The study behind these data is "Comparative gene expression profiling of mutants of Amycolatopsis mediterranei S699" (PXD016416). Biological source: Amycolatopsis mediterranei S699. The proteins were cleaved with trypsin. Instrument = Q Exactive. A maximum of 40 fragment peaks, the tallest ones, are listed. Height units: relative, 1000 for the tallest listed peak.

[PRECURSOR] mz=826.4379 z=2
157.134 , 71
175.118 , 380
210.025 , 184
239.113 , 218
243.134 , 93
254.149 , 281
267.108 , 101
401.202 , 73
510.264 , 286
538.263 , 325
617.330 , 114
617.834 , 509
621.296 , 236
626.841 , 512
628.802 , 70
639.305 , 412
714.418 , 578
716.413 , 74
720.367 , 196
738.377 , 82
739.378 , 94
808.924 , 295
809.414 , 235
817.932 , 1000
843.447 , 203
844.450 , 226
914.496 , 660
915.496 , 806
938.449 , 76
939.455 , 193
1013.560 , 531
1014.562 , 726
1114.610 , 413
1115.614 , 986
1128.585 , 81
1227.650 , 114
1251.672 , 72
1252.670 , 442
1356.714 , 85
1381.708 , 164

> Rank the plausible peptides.
GTLEHTVAEPITVER [confident]

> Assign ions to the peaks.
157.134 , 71 [n/a]
175.118 , 380 [y1]
210.025 , 184 [n/a]
239.113 , 218 [int(HT)]
243.134 , 93 [int(LE)]
254.149 , 281 [b3-H2O]
267.108 , 101 [int(EH)]
401.202 , 73 [b4]
510.264 , 286 [a5]
538.263 , 325 [b5]
617.330 , 114 [y11-H2O++]
617.834 , 509 [y11-NH3++]
621.296 , 236 [b6-H2O]
626.841 , 512 [n/a]
628.802 , 70 [n/a]
639.305 , 412 [b6]
714.418 , 578 [y6]
716.413 , 74 [n/a]
720.367 , 196 [b7-H2O]
738.377 , 82 [b7]
739.378 , 94 [b14++]
808.924 , 295 [n/a]
809.414 , 235 [b8]
817.932 , 1000 [parent-NH3++]
843.447 , 203 [y7]
844.450 , 226 [n/a]
914.496 , 660 [y8]
915.496 , 806 [n/a]
938.449 , 76 [b9]
939.455 , 193 [n/a]
1013.560 , 531 [y9]
1014.562 , 726 [n/a]
1114.610 , 413 [y10]
1115.614 , 986 [n/a]
1128.585 , 81 [n/a]
1227.650 , 114 [n/a]
1251.672 , 72 [y11]
1252.670 , 442 [n/a]
1356.714 , 85 [n/a]
1381.708 , 164 [n/a]

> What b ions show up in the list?
b4, b5, b6, b7, b8, b9 and b14.

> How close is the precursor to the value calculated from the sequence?
Expected m/z 826.4361; deviation +2.1 ppm.

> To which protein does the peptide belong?
Large ribosomal subunit protein uL6 (rplF, A0A9R0NRB1), residues 31 to 45.